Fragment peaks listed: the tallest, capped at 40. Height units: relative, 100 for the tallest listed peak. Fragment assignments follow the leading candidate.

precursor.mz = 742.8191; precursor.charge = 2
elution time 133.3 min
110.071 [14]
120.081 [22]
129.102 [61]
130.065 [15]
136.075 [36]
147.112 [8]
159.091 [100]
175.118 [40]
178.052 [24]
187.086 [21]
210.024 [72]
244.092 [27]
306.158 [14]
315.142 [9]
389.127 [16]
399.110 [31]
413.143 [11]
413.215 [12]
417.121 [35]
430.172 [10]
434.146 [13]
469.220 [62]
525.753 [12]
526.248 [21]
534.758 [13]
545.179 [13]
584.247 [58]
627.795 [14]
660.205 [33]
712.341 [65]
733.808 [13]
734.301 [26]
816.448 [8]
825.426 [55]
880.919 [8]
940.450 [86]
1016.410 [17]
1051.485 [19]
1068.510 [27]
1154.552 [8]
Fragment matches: 175.118 (y_1 +R), 306.158 (y_2 +M), 469.220 (y_3 +Y), 584.247 (y_4 +D), 712.341 (y_5 +K), 825.426 (y_6 +L), 413.215 (y_6^2), 940.450 (y_7 +D), 1068.510 (y_8 +Q), 534.758 (y_8^2), 627.795 (y_9^2 +W), 417.121 (b_3 +C(pyrocam)SW), 545.179 (b_4 +Q), 660.205 (b_5 +D), 1016.410 (b_8 +LKD), 1051.485 (y_8-NH3), 525.753 (y_8-H2O^2), 526.248 (y_8-NH3^2), 399.110 (b_3-H2O), 389.127 (a_3), 733.808 (precursor-H2O^2), 734.301 (precursor-NH3^2), 244.092 (int(QD)), 315.142 (int(WQ)), 430.172 (int(WQD)), 136.075 (imm. Y), 159.091 (imm. W)
Leading candidate: C(pyrocam)SWQDLKDYMR, more likely than not
Measured neutral mass: 1483.624 Da

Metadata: Organisms in this study: Homo sapiens and Mus musculus. Digestion protease: trypsin. These spectra were measured on Q Exactive.